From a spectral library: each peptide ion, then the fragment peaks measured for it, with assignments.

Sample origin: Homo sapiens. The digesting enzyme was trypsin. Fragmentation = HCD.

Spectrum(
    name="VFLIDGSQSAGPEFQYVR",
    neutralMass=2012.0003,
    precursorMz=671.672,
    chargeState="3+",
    msms={143.118: 149, 155.081: (142, "internal GP"), 175.119: (605, "y1+"), 198.087: (126, "internal SQ-H2O"), 199.107: (279, "internal PE-CO"), 199.180: 177, 216.098: (147, "internal SQ"), 219.149: (911, "a2+"), 227.102: (613, "internal PE"), 233.165: 135, 235.119: 358, 247.144: (896, "b2+"), 274.186: (129, "y2+"), 283.142: 112, 284.123: (117, "internal GPE"), 286.140: (134, "internal IDG"), 360.228: (368, "b3+"), 380.171: 190, 437.250: (248, "y3+"), 469.740: (200, "y7++"), 488.294: 218, 565.308: (289, "y4+"), 590.342: 137, 635.362: 560, 708.312: 112, 712.377: (702, "y5+"), 737.408: 140, 761.339: 189, 779.350: 397, 782.429: 999, 823.411: (113, "y6-H2O+"), 841.417: (336, "y6+"), 895.516: 292, 938.473: (620, "y7+"), 987.435: 212, 995.495: (852, "y8+"), 1005.447: 344, 1066.531: (216, "y9+"), 1118.530: 192, 1153.565: (259, "y10+")}
)
Assignment confidence: almost certain, 99%

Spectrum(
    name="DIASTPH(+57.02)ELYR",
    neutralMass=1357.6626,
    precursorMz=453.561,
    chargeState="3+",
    msms={101.071: 38, 102.055: (44, "immonium E"), 110.072: (86, "immonium H"), 113.071: 25, 116.071: 27, 120.081: 87, 129.102: 179, 130.086: 53, 131.081: (41, "internal AS-CO"), 136.076: (81, "immonium Y"), 141.102: 93, 143.118: 28, 147.113: 85, 156.102: 110, 157.133: 29, 159.076: (46, "internal AS"), 161.092: 24, 167.093: 53, 173.128: 121, 175.119: (92, "y1+"), 177.102: 26, 183.113: 80, 184.097: 24, 201.123: (999, "a2+"), 229.118: (98, "b2+"), 242.113: 60, 244.166: 63, 260.197: 27, 292.140: (81, "internal PH(+57.02)"), 338.181: (26, "y2+"), 387.698: (114, "y5++"), 436.224: (220, "y6++"), 451.267: (50, "y3+"), 477.743: (30, "y7-H2O++"), 530.265: (23, "y8++"), 565.783: (60, "y9++"), 580.308: (142, "y4+"), 602.326: 32, 774.389: (103, "y5+"), 871.443: (190, "y6+")}
)
Assignment confidence: highly likely, 90%

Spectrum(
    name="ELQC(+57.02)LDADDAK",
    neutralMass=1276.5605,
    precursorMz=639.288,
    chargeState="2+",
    msms={101.071: (999, "immonium Q"), 102.055: (146, "a1+"), 110.071: 297, 120.081: 146, 129.066: 254, 129.102: (403, "y1-H2O+"), 130.086: (139, "y1-NH3+"), 133.043: (125, "immonium C(cam)"), 136.076: 136, 146.092: 77, 147.113: (321, "y1+"), 185.092: 74, 197.128: 446, 215.139: (688, "a2+"), 218.150: (445, "y2+"), 225.123: (342, "b2-H2O+"), 225.480: 124, 235.107: 165, 242.150: (114, "internal LQ"), 243.133: (142, "b2+"), 244.075: 112, 246.127: 102, 272.070: 200, 302.098: (80, "internal DAD"), 333.177: (235, "y3+"), 353.181: (413, "b3-H2O+"), 370.208: 94, 385.154: 67, 389.148: (102, "internal C(+57.02)LD"), 417.124: (65, "internal DADD"), 422.203: 129, 448.203: (179, "y4+"), 500.180: 63, 509.217: (123, "y9-H2O++"), 519.241: (330, "y5+"), 634.268: (639, "y6+"), 690.240: 62, 747.350: (421, "y7+"), 907.384: (448, "y8+"), 1018.423: (145, "y9-NH3+")}
)
Assignment confidence: almost certain, 99%